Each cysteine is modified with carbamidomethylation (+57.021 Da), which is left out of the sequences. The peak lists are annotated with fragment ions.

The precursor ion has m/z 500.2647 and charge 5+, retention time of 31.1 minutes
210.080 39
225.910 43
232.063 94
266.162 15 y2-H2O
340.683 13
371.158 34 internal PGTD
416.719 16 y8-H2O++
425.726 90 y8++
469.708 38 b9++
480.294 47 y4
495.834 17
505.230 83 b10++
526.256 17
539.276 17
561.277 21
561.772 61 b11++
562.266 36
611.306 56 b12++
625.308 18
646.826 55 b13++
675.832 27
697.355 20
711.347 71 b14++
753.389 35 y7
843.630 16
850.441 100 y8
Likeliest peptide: ATAYHEAGHAIVAEILPGTDPVHK (probable)
Molecular formula: C112H173N31O34 | Matched intensity: 65% | Cleavages seen: 9 of 23 | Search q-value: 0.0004

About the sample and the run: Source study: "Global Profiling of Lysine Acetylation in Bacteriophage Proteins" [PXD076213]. The study profiles lysine acetylation across the proteome of the Acinetobacter baumannii phage vB_AbaM_DLP3. It compares purified phage particles with phage-infected host cells sampled 15 minutes after infection, and tests several protein solubilisation methods (urea, RapiGest, deoxycholate) to improve coverage. Enzymatic digestion was performed using trypsin. Spectra were recorded on Q Exactive HF using HCD fragmentation.